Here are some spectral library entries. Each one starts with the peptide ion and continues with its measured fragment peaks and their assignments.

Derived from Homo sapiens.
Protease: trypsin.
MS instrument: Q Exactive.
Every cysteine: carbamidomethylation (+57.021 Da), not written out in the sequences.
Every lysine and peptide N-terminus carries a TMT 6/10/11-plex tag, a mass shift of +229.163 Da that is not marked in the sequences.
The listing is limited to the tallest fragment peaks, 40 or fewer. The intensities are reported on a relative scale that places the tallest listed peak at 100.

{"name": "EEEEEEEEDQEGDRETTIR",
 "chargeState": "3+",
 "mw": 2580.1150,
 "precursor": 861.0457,
 "Mz": [158.092,173.149,175.119,185.092,227.102,230.170,231.097,241.081,256.128,259.092,289.161,327.165,331.217,352.113,359.211,370.124,376.276,388.225,404.188,474.249,488.255,490.298,545.276,589.303,594.289,602.799,617.296,619.339,633.377,718.346,746.338,758.414,828.889,847.386,875.381,930.464,976.435,1004.422,1133.460,1377.535],
 "ab": [23,13,100,30,13,76,12,43,26,23,38,21,17,14,40,13,18,27,13,20,20,14,13,16,12,37,37,26,18,18,50,13,31,14,54,19,12,35,24,15],
 "assignment": ["y1-NH3","","y1","","","intact tag","int. ET","int. EE-H2O","","int. EE","","","a1","","b1","","","y6^2+","","y8^2+","b2","y4","","a3","y10-NH3^2+","y10^2+","b3","y5","","a4","b4","y6-NH3","","a5","b5","y8-NH3","a6","b6","b7","b9"]}
Match probability: 99%

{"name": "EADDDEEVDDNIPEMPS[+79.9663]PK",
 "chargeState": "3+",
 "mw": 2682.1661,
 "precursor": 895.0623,
 "Mz": [167.081,175.118,185.056,186.153,199.107,215.102,227.102,230.077,230.170,231.061,245.076,264.134,285.676,331.217,345.104,358.142,359.212,369.194,376.275,430.249,473.328,542.349,545.277,570.344,639.401,657.413,660.303,775.328,876.378,904.371,996.537,997.540,1005.420,1033.413,1132.486,1248.515,1362.534,1363.539,1476.578,1477.583],
 "ab": [12,6,10,5,24,7,57,5,45,9,6,5,6,5,7,10,17,6,26,8,81,11,21,100,44,5,25,49,7,34,19,20,11,56,8,5,7,8,5,6],
 "assignment": ["","","","","int. PE-CO","int. VD","int. PE","int. DN","intact tag","int. DD","int. DE","","","a1","int. DDN","int. PEM","b1","y4^2+","y1","b2","y2","y3-H3PO4","b3","","y4-H3PO4","","b4","b5","a6","b6","y7-H3PO4","y7-H3PO4 iso1","a7","b7","b8","","b10","b10 iso1","b11","b11 iso1"]}
Match probability: 99%